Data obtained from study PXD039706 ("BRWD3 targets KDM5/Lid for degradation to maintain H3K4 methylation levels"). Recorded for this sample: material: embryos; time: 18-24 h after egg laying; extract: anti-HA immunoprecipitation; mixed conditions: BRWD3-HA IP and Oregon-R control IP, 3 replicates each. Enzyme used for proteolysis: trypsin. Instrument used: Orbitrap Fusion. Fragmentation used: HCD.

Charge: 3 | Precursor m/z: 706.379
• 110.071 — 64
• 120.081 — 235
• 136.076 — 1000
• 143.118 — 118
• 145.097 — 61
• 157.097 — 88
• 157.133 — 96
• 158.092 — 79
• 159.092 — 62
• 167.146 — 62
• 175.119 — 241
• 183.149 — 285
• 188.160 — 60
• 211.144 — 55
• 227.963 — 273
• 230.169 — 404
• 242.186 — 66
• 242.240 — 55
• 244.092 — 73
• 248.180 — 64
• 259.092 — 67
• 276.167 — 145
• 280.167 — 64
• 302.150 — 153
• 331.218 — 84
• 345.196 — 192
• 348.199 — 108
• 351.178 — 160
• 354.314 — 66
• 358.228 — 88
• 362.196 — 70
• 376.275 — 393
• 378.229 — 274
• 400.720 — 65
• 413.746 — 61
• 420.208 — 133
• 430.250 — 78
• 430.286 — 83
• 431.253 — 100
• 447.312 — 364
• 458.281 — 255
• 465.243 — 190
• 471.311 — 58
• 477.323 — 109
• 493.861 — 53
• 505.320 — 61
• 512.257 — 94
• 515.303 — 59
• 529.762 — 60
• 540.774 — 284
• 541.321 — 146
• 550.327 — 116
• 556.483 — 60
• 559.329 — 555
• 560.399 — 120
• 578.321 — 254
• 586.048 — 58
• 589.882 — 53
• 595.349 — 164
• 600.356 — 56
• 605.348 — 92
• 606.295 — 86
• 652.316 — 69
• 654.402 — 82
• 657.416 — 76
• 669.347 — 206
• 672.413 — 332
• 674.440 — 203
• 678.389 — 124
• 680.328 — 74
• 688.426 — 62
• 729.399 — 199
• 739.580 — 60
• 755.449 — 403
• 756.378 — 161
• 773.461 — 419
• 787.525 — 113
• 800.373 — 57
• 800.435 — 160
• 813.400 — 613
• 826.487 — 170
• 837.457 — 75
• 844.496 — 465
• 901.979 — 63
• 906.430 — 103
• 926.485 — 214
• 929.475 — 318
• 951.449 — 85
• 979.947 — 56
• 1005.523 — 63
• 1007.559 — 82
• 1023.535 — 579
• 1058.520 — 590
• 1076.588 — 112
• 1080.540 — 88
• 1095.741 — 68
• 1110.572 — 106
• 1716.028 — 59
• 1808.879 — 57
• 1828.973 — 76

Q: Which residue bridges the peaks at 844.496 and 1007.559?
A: That is a gap of 163.063, so it matches tyrosine (Y) (residue mass 163.063).

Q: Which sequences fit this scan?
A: {"[+229.1629]-DITITAYSPLGSPNRPW": "99%"}

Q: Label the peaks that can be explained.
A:
- 136.076: Y immonium
- 159.092: W immonium
- 183.149: internal PL-CO
- 211.144: internal PL
- 230.169: tag ion
- 302.150: y2
- 345.196: b1
- 430.286: a2
- 458.281: b2
- 541.321: b3-H2O
- 559.329: b3
- 652.316: y5-NH3
- 654.402: b4-H2O
- 669.347: y5
- 672.413: b4
- 755.449: b5-H2O
- 756.378: y6
- 773.461: b5
- 813.400: y7
- 826.487: b6-H2O
- 844.496: b6
- 926.485: y8
- 1005.523: y9-H2O
- 1007.559: b7
- 1023.535: y9
- 1076.588: b8-H2O
- 1110.572: y10

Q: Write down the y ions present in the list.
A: y2, y5, y6, y7, y8, y9 and y10.

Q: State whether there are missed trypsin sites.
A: It has none.

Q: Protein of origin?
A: Aldo-keto reductase 1B (Ar1, M9PF61), residues 237 to 253.

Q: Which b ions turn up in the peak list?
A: b1, b2, b3, b4, b5, b6 and b7.